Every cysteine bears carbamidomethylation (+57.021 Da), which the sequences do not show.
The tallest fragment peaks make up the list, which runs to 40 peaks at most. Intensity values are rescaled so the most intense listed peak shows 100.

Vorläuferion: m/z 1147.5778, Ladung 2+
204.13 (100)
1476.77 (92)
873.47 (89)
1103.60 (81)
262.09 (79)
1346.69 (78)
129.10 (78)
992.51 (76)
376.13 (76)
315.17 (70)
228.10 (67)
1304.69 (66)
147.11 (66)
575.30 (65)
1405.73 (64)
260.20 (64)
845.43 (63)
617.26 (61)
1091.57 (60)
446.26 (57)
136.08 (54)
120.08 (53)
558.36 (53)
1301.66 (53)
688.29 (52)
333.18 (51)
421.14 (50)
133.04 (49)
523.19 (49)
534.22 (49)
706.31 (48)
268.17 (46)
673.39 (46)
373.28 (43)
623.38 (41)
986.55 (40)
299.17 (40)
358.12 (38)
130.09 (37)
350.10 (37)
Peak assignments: 147.11 [y1]; 204.13 [y2]; 333.18 [y3]; 446.26 [y4]; 575.30 [y5]; 873.47 [y8]; 986.55 [y9]; 1346.69 [y12]; 129.10 [y1-18]; 130.09 [y1-17]; 315.17 [y3-18]; 228.10 [b3-18]; 299.17 [internal-LGQ]; 133.04 [imm. C(cam)]
Possible peptides:
1) GSTVNTM[+15.9949]QISCLLGQIELEGK	90%
Modified residues: oxidation on M7; Formula: C95H164N26O35S2; Calculated mass: 2293.1294 Da; Mass error: +5.1 ppm

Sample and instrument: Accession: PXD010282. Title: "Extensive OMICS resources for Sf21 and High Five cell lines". Species listed for the study: Spodoptera frugiperda and Trichoplusia ni. The sample: strain: Sf21; material: cells; extract: tryptic peptides, high pH reversed-phase prefractionated; method: MaxQuant Andromeda peak list, HCD FTMS. Digestion enzyme: trypsin. Charge deconvolution was applied to those fragments whose charge was readable.